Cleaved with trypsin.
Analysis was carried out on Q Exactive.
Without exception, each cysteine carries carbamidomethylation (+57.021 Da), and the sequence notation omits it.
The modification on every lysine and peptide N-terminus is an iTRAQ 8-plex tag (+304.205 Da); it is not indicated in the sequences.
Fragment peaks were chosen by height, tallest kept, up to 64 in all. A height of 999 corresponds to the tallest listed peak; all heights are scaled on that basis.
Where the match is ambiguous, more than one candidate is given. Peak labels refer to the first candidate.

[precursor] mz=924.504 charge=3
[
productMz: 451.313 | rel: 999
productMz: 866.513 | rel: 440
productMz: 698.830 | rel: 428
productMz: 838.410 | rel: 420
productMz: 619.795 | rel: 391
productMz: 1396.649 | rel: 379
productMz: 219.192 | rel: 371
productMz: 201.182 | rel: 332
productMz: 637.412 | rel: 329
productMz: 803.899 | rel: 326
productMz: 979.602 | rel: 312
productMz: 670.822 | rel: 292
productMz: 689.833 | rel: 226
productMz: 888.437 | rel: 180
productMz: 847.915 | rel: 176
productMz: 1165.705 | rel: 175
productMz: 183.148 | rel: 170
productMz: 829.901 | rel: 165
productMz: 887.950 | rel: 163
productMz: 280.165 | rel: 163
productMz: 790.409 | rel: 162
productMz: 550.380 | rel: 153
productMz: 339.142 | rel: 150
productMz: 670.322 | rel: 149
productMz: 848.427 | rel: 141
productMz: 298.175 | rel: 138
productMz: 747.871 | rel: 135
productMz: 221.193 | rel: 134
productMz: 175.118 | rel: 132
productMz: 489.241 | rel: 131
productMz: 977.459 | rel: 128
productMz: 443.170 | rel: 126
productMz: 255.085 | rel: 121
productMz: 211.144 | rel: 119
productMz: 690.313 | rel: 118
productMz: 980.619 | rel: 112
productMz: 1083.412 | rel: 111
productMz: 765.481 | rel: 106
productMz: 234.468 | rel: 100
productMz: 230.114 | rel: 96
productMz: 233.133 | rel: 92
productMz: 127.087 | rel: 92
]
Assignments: internal PL-CO at 183.148 | internal PL at 211.144 | internal PLS-H2O at 280.165 | internal PLS at 298.175 | y1 at 451.313 | b5 2+ at 489.241 | y2 at 550.380 | b7 2+ at 619.795 | y3 at 637.412 | b8 2+ at 670.322 | b9-H2O 2+ at 689.833 | b9-NH3 2+ at 690.313 | b9 2+ at 698.830 | b11 2+ at 803.899 | b12-H2O 2+ at 838.410 | b4 at 848.427 | y5 at 866.513 | b13-H2O 2+ at 887.950 | b13-NH3 2+ at 888.437 | y6 at 979.602 | y8 at 1165.705 | b9 at 1396.649
Suggested sequence: REEEEFNTGPLSVLTQSVK (0.99)
Formula: C107[13C]14H199N31[15N]2O40 | Monoisotopic mass: 2770.4962 Da | Share of listed intensity explained: 66% | Cleavages seen: 11 of 18 | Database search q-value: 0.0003 | Precursor neutral mass: 2770.490 Da | Order taken from the database: R1-E4, F6-N7, P10-L11, S12-V13, T15-Q16